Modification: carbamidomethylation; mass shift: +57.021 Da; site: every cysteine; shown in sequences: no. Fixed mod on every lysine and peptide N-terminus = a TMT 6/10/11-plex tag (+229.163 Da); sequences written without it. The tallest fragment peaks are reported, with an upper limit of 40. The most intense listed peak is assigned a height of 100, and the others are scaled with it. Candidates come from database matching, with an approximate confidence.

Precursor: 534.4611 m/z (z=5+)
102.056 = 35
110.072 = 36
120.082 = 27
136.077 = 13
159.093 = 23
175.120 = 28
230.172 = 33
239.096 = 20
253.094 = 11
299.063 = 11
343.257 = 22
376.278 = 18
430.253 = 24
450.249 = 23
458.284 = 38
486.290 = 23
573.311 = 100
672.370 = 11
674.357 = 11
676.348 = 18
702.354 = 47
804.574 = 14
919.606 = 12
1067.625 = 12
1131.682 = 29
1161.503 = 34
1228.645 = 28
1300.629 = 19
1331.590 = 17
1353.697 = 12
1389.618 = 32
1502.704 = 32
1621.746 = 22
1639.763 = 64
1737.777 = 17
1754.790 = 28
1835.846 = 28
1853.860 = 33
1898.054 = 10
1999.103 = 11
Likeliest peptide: LDDELVDHLVEVGYQPEFGAR and a calcium ion in place of two protons (+37.947 Da), position not fixed by the fragments - 0.90
Protein: ATP-dependent Clp protease ATP-binding subunit (clpC2, Q0K1F3); Location: 827-847; Species: Cupriavidus necator; Neutral mass: 2667.269 Da
Ion assignments:
immonium E: 102.056
immonium H: 110.072
immonium F: 120.082
immonium Y: 136.077
y(1): 175.120
whole tag: 230.172
internal DH: 253.094
b(1): 343.257
y(4): 450.249
b(2): 458.284
b(3): 573.311
a(4): 674.357
y(6): 676.348
b(4): 702.354
y(12): 1389.618
y(13): 1502.704
y(14)-18: 1621.746
y(14): 1639.763
y(15)-17: 1737.777
y(15): 1754.790
y(16)-18: 1835.846
y(16): 1853.860

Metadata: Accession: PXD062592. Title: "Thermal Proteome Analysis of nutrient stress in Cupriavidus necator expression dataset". The sample was sourced from Cupriavidus necator H16. Sample details: strain: H16; material: cells. Proteolysis: trypsin. Measurements were performed with Q Exactive as the instrument. Multiply charged fragments may be listed at their singly charged m/z, since the data were charge-deconvoluted.